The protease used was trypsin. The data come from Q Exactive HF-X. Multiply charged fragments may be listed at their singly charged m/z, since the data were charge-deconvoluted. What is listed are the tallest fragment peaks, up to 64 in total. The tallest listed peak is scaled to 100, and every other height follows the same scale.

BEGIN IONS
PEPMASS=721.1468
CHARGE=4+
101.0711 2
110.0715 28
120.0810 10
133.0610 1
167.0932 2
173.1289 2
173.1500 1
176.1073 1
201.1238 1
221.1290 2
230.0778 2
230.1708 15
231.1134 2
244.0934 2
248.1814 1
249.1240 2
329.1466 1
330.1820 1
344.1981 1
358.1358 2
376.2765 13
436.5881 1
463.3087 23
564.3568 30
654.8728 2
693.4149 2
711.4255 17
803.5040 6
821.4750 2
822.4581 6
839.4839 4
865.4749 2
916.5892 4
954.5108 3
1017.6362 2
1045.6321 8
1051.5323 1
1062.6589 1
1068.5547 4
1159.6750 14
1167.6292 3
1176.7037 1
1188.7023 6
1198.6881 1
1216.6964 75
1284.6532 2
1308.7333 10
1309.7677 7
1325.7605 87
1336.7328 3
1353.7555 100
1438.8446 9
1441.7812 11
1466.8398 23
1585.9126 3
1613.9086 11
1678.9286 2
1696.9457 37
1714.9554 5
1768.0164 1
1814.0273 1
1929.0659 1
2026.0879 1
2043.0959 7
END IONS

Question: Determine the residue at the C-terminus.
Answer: K, lysine.

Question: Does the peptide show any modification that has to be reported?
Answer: Yes. On the peptide: a TMT 6/10/11-plex tag on the N-terminus, a TMT 6/10/11-plex tag on K2 and a TMT 6/10/11-plex tag on K19.

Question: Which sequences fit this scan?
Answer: [+229.1629]-SK[+229.1629]EIENGHIFTVNDQFTSK[+229.1629]
Est. probability: 0.99

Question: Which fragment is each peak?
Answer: 101.07: imm(Q) | 110.07: imm(H) | 120.08: imm(F) | 173.13: int(TV-CO) | 201.12: int(TV) | 221.13: int(FT-CO) | 230.08: int(ND) | 230.17: tag ion | 231.11: int(FT-H2O) | 244.09: int(EN) | 249.12: int(FT) | 329.15: int(VND) | 358.14: int(NDQ) | 376.28: y1 | 463.31: y2 | 564.36: y3 | 693.41: y4-H2O | 711.43: y4 | 803.50: b3 | 821.48: y5-H2O | 822.46: y5-NH3 | 839.48: y5 | 916.59: b4 | 954.51: y6 | 1017.64: a5 | 1045.63: b5 | 1051.53: y7-NH3 | 1068.55: y7 | 1159.68: b6 | 1167.63: y8 | 1188.70: a7 | 1198.69: b7-H2O | 1216.70: b7 | 1325.76: a8 | 1336.73: b8-NH3 | 1353.76: b8 | 1438.84: a9 | 1466.84: b9 | 1585.91: a10 | 1613.91: b10 | 1696.95: b11-H2O | 1714.96: b11 | 1814.03: b12 | 2043.10: b14